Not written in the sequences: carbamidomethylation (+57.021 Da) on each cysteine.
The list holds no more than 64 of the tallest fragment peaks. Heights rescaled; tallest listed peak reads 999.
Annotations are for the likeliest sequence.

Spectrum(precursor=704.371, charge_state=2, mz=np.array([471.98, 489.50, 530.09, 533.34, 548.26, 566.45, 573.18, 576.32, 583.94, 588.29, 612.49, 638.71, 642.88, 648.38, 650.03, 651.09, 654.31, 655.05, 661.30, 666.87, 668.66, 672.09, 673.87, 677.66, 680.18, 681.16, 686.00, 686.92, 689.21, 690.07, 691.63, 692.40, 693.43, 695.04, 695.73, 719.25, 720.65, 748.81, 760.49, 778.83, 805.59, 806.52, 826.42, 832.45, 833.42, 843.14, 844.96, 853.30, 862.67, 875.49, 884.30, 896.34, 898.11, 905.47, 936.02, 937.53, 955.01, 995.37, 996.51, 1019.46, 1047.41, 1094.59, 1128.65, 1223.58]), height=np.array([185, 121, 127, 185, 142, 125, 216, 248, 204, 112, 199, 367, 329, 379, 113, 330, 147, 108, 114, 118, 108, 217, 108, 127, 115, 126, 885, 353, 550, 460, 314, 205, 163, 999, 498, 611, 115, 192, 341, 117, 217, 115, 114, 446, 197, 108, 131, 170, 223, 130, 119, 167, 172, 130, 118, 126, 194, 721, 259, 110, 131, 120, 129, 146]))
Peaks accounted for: 533.34 (y5) | 648.38 (y6) | 719.25 (y7) | 832.45 (y8) | 995.37 (y9) | 1094.59 (y10) | 1223.58 (y11) | 612.49 (y11²⁺) | 576.32 (b5) | 689.21 (b6) | 760.49 (b7) | 875.49 (b8) | 1047.41 (b10) | 548.26 (a5 or y10²⁺) | 695.04 (prec-H2O²⁺) | 833.42 (y8 13C) | 996.51 (y9 13C)
Best hit: ALEVYLADGDLTK
Assignment confidence: 0.99
Other candidates: none
Molecular formula: C63H102N14O22 | Intensity explained: 39% | Cleavages seen: 8 of 12 | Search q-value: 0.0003 | Stretches of unproven order: A1-L2, G9-D10, L11-K13

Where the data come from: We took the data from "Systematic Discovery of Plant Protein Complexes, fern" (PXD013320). This one is from Ceratopteris richardii. Frozen fronds powdered, extracted in Tris/NaCl/NP40 buffer, fractionated by SEC (BioSep SEC-s4000), SP3 bead digestion with trypsin, C18 desalting, Orbitrap Fusion data-dependent CID, 75 min gradient. Recorded for this sample: run type: fraction series; material: frond extract; extract: native extract, size exclusion chromatography. Digest: trypsin. Acquired on Orbitrap Fusion. Fragments were measured at unit resolution, so match them within 0.5 m/z.